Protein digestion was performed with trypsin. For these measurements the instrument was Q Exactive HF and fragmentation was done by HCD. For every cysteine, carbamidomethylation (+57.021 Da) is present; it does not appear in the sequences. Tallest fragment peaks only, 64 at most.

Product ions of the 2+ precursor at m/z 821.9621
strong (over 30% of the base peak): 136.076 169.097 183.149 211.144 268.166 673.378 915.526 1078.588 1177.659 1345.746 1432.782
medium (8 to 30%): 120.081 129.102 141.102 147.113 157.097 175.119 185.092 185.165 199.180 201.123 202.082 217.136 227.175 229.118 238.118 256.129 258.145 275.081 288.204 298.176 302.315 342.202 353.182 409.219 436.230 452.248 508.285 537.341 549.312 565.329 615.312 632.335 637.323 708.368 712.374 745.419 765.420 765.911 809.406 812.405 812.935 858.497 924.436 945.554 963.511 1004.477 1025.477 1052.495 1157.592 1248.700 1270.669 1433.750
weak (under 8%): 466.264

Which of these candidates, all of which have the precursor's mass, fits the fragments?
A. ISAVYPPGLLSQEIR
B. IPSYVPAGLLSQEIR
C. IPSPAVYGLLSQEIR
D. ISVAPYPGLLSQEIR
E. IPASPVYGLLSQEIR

C, peptide IPSPAVYGLLSQEIR.

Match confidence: 99%
Ion assignments: y9 at 1078.588, y8 at 915.526, y12++ at 673.378, y12 at 1345.746, imm. Y at 136.076, y13 at 1432.782, b2 at 211.144, y10 at 1177.659, a2 at 183.149, int. PA at 169.097, int. PAV at 268.166, y1 at 175.119, int. LL at 227.175, b3 at 298.176, y14++ at 765.420, int. PS at 185.092, y6 at 745.419, int. LL-CO at 199.180, int. PSPAV at 452.248, y5 at 632.335, int. PSPA at 353.182, y2 at 288.204, y11 at 1248.700, int. PS-CO at 157.097, int. PA-CO at 141.102, y7 at 858.497, int. LS at 201.123, y5-NH3 at 615.312, b6 at 565.329, int. SPA at 256.129, int. SPA-H2O at 238.118, a6 at 537.341, b5 at 466.264